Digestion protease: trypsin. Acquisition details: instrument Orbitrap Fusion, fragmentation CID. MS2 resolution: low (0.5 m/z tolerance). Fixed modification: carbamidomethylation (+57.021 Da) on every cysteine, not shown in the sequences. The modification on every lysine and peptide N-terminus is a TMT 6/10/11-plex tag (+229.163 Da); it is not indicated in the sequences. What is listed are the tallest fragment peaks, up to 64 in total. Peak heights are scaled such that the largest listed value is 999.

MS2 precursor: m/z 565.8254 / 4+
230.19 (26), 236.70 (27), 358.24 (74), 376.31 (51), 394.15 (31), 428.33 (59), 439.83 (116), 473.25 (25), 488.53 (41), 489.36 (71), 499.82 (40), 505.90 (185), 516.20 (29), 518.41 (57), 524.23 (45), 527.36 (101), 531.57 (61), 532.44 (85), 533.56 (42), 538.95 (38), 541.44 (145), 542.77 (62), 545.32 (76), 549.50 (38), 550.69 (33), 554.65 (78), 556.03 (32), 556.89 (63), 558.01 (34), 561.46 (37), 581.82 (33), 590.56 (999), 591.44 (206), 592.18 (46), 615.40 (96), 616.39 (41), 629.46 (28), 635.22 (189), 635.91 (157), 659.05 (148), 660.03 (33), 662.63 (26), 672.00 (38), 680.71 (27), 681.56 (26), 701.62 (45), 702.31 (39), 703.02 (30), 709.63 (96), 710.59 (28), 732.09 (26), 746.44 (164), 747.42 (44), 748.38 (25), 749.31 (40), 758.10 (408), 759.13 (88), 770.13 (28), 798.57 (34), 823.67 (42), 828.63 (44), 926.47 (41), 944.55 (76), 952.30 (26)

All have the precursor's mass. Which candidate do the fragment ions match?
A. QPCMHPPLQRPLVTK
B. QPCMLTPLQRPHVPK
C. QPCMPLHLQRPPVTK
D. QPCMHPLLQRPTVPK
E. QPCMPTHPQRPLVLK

E, peptide QPCMPTHPQRPLVLK.

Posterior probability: 99%
Assigned peaks: {"590.56": "y8++", "758.10": "y11++", "635.22": "y14+++", "505.90": "y11+++", "746.44": "b4", "659.05": "y9++", "541.44": "b7++", "439.83": "y9+++", "709.63": "y10++", "615.40": "b3", "532.44": "b7-H2O++", "944.55": "b6", "489.36": "y2", "376.31": "y1", "701.62": "y4", "747.42": "b4 isotope", "823.67": "y12++", "926.47": "b6-H2O", "616.39": "b3 isotope", "798.57": "y5", "952.30": "y14++"}